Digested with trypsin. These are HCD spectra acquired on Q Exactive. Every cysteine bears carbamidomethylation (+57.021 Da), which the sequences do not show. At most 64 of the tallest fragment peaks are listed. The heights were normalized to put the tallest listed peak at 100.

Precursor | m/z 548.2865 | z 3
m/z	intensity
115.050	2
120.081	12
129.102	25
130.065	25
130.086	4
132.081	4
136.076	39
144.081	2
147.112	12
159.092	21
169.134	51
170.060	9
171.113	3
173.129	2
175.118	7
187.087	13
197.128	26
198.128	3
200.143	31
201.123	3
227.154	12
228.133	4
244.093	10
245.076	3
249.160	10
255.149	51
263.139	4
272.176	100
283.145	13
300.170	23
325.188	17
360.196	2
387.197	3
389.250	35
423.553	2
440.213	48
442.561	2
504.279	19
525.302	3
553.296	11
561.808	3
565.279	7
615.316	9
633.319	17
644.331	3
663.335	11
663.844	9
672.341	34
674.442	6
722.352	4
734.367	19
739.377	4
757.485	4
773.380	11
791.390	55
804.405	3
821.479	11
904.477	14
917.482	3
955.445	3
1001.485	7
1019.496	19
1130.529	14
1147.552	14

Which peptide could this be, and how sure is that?
WLPVQDLGTEDK[GG]K
Match confidence: very strong
Lower-ranked matches: none close

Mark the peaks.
{"y1-H2O": 129.102, "y1-NH3": 130.086, "y1": 147.112, "imm(W)": 159.092, "internal PV-CO": 169.134, "internal LG": 171.113, "internal PV": 197.128, "internal VQ": 228.133, "internal QD": 244.093, "internal ED": 245.076, "a2": 272.176, "b2": 300.170, "internal PVQ": 325.188, "y6-H2O²⁺": 387.197, "y2": 389.250, "internal PVQD": 440.213, "y3": 504.279, "internal PVQDL": 553.296, "y9-H2O²⁺": 565.279, "y4-H2O": 615.316, "y4": 633.319, "y11-H2O²⁺": 663.335, "y11²⁺": 672.341, "b6-NH3": 722.352, "y5": 734.367, "b6": 739.377, "y6-H2O": 773.380, "y6": 791.390, "y7": 904.477, "y8-H2O": 1001.485, "y8": 1019.496, "y9-NH3": 1130.529, "y9": 1147.552}

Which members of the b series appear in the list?
b2 and b6.

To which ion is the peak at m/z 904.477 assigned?
The m/z 904.477 peak is y7, meaning the last 7 residues (LGTEDKK), charge 1+.

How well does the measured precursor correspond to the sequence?
The theoretical value, m/z 548.2860, yields a relative error of +0.9 ppm.

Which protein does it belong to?
Signal peptidase complex subunit 1 (Spcs1, Q9D958), residues 136 to 148.